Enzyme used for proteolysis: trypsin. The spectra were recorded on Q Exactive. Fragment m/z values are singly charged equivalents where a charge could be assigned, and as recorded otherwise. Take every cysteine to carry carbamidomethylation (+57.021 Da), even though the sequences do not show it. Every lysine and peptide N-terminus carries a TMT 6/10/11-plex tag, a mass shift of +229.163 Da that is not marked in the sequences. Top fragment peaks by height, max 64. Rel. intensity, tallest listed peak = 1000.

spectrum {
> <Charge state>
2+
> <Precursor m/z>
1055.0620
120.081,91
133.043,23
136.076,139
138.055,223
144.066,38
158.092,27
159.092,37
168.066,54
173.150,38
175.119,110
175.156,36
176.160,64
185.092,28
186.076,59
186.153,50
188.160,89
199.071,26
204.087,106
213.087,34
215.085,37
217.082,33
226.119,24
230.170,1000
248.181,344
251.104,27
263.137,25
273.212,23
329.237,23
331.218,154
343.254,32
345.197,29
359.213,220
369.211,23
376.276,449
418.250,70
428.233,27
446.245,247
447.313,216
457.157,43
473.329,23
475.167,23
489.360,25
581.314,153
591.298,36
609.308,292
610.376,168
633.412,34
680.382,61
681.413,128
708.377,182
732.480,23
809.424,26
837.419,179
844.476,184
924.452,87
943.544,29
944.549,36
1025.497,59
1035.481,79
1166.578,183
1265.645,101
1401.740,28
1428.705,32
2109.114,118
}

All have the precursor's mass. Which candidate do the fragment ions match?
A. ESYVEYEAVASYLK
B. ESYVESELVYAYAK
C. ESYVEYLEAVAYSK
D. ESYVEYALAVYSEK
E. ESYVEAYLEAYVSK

Answer: B
b and y ion matches: 8 for A, 16 for B, 7 for C, 7 for D and 7 for E.

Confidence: secure
Fragment assignments: imm(Y) at 136.076, ES-H2O internal at 199.071, ES internal at 217.082, whole tag at 230.170, SY internal at 251.104, YV internal at 263.137, a1+ at 331.218, b1+ at 359.213, y1+ at 376.276, a2+ at 418.250, b2-H2O+ at 428.233, b2+ at 446.245, y2+ at 447.313, a3+ at 581.314, b3-H2O+ at 591.298, b3+ at 609.308, y3+ at 610.376, a4+ at 680.382, y4+ at 681.413, b4+ at 708.377, a5+ at 809.424, b5+ at 837.419, y5+ at 844.476, b6+ at 924.452, y6+ at 943.544, b7-H2O+ at 1035.481, b8+ at 1166.578, b9+ at 1265.645, y10+ at 1401.740, b10+ at 1428.705, precursor+ at 2109.114